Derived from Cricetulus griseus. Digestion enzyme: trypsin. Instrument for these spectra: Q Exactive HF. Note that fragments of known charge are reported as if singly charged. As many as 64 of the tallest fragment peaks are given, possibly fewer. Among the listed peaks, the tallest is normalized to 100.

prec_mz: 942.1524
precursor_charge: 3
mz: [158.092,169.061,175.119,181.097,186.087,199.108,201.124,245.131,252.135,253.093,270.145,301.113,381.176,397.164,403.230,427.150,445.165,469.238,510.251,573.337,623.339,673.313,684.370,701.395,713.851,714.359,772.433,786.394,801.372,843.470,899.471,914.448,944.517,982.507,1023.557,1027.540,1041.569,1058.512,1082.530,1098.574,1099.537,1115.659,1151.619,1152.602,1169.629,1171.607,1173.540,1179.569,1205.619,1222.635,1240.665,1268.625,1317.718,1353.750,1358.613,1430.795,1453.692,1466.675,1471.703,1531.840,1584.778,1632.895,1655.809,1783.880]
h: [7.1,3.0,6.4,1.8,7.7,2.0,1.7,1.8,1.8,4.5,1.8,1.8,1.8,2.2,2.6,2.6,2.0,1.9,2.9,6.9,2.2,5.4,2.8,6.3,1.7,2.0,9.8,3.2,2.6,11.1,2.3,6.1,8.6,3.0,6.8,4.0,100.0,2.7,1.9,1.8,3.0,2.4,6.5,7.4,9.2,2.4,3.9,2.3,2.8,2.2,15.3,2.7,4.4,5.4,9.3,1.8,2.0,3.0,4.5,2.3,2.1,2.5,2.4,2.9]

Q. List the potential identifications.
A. NADGSIQYLHMQLLAQPTAAQGLVER
Chance of being right: 0.99

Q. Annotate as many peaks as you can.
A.
m/z 1041.569: y10
m/z 1240.665: y12
m/z 843.470: y8
m/z 772.433: y7
m/z 1358.613: b12
m/z 1169.629: y11
m/z 944.517: y9
m/z 186.087: b2
m/z 1152.602: y11-NH3
m/z 158.092: a2
m/z 573.337: y5
m/z 1023.557: y10-H2O
m/z 1151.619: y11-H2O
m/z 175.119: y1
m/z 701.395: y6
m/z 1353.750: y13
m/z 1471.703: b13
m/z 169.061: b2-NH3
m/z 1783.880: b16
m/z 510.251: int(LHMQ)
m/z 684.370: y6-NH3
m/z 403.230: y3
m/z 1655.809: b15
m/z 397.164: int(HMQ)
m/z 1584.778: b14
m/z 1453.692: b13-H2O
m/z 199.108: int(PT)
m/z 445.165: b5
m/z 469.238: int(PTAAQ)
m/z 252.135: int(PTA-H2O)
m/z 181.097: int(PT-H2O)
m/z 301.113: b3
m/z 270.145: int(PTA)
m/z 201.124: int(SI)

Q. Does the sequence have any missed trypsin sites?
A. There are none.